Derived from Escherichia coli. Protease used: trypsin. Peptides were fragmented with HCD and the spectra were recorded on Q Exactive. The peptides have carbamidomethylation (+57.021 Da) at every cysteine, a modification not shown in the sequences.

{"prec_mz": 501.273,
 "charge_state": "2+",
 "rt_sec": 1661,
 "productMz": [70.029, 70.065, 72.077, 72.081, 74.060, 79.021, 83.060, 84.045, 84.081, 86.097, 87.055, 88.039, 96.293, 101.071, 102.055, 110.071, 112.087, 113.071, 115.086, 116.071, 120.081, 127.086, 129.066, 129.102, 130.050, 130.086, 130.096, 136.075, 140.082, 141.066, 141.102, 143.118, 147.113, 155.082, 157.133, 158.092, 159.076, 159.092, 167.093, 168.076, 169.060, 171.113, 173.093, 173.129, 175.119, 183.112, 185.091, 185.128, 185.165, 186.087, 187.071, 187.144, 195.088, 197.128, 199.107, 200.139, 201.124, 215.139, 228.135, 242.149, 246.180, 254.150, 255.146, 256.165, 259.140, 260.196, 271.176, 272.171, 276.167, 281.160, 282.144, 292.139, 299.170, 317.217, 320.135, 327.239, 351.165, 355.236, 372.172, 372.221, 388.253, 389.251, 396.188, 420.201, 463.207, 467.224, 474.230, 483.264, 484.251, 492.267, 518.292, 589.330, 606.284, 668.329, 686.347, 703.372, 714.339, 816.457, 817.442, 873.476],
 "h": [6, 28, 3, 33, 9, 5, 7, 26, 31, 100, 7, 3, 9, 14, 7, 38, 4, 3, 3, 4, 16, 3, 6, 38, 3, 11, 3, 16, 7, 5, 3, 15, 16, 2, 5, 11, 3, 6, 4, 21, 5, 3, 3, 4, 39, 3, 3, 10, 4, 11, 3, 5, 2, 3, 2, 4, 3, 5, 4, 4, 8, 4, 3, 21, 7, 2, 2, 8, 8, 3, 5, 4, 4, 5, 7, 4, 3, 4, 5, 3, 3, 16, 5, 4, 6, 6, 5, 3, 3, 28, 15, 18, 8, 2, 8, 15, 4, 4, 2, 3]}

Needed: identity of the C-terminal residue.
Arginine [R].

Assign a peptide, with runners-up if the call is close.
QGLNAELTR (near certain)

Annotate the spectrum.
immonium L/I = 86.097; y1 = 175.119; p-H2O++ = 492.267; immonium E-H2O = 84.045; b2-H2O = 168.076; y5 = 589.330; y3 = 389.251; y6 = 703.372; y4 = 518.292; a1 = 101.071; a2 = 158.092; b2 = 186.087; immonium T = 74.060; y6-NH3 = 686.347; y2 = 276.167; immonium N = 87.055; y2-NH3 = 259.140; immonium E = 102.055; b5-NH3 = 467.224; b3-NH3 = 282.144; b4-NH3 = 396.188; b2-NH3 = 169.060; b3 = 299.170; y7 = 816.457; immonium R-NH3 = 112.087; y8 = 873.476; y3-NH3 = 372.221; b3-H2O = 281.160; b5 = 484.251; a3 = 271.176

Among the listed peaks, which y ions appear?
y1, y2, y3, y4, y5, y6, y7 and y8.